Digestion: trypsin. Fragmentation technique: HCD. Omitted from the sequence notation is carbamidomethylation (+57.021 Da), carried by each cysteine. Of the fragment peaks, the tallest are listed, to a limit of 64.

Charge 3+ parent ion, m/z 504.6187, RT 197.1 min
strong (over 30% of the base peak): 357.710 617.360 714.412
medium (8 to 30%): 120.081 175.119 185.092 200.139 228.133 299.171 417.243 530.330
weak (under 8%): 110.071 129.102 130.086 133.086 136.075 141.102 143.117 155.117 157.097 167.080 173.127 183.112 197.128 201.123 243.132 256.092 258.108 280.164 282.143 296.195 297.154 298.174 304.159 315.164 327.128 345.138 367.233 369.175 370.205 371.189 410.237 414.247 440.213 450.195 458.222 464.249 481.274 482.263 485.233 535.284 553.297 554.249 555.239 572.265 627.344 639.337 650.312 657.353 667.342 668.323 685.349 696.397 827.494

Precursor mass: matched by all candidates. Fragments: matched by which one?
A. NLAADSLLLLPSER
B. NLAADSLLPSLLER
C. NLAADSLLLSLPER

Answer: B

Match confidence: confident
Interpreted peaks: {"internal PS-CO": 157.097, "internal PS-H2O": 167.080, "internal SL-CO": 173.127, "y(1)": 175.119, "internal SL-H2O": 183.112, "internal PS": 185.092, "a(2)": 200.139, "internal SL": 201.123, "b(2)": 228.133, "internal LE": 243.132, "internal AAD": 258.108, "internal LPS-H2O": 280.164, "b(3)-NH3": 282.143, "internal LPS": 298.174, "b(3)": 299.171, "y(2)": 304.159, "internal AADS": 345.138, "y(6)²⁺": 357.710, "b(4)": 370.205, "internal LAAD": 371.189, "y(7)²⁺": 414.247, "y(3)": 417.243, "b(5)": 485.233, "y(4)": 530.330, "b(6)-H2O": 554.249, "b(6)-NH3": 555.239, "b(6)": 572.265, "y(5)": 617.360, "a(7)": 657.353, "b(7)-H2O": 667.342, "b(7)-NH3": 668.323, "b(7)": 685.349, "y(6)-H2O": 696.397, "y(6)": 714.412, "y(7)": 827.494}